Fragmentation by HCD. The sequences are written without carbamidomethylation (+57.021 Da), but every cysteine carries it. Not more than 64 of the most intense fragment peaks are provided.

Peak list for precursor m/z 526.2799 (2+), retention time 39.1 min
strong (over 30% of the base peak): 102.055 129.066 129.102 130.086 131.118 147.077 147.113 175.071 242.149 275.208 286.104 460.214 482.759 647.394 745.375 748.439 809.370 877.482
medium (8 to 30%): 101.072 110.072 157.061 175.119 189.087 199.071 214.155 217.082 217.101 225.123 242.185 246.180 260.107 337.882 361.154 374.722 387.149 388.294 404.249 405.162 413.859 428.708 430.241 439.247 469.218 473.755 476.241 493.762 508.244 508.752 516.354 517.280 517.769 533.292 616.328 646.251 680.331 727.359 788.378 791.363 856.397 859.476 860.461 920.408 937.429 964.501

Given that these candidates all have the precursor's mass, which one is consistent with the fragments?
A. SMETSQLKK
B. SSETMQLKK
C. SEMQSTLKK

Candidate B.

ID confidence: probable, 90%
What each peak is:
y1 +K 147.113
y2 +K 275.208
y3 +L 388.294
y4 +Q 516.354
y5 +M 647.394
y6 +T 748.439
y6^2 374.722
y7 +E 877.482
y7^2 439.247
y8 +S 964.501
y8^2 482.759
b2 +SS 175.071
b4 +ET 405.162
y1-H2O 129.102
y1-NH3 130.086
y7-H2O 859.476
y7-NH3 860.461
y7-H2O^2 430.241
y8-H2O^2 473.755
b2-H2O 157.061
b3-H2O 286.104
b4-H2O 387.149
b6-H2O 646.251
a2 147.077
p-H2O^2 517.280
p-NH3^2 517.769
SE-CO internal 189.087
SE-H2O internal 199.071
QL-CO internal 214.155
SE internal 217.082
QL internal 242.149
LK internal 242.185
MQ internal 260.107
TMQ internal 361.154
imm. Q 101.072
imm. E 102.055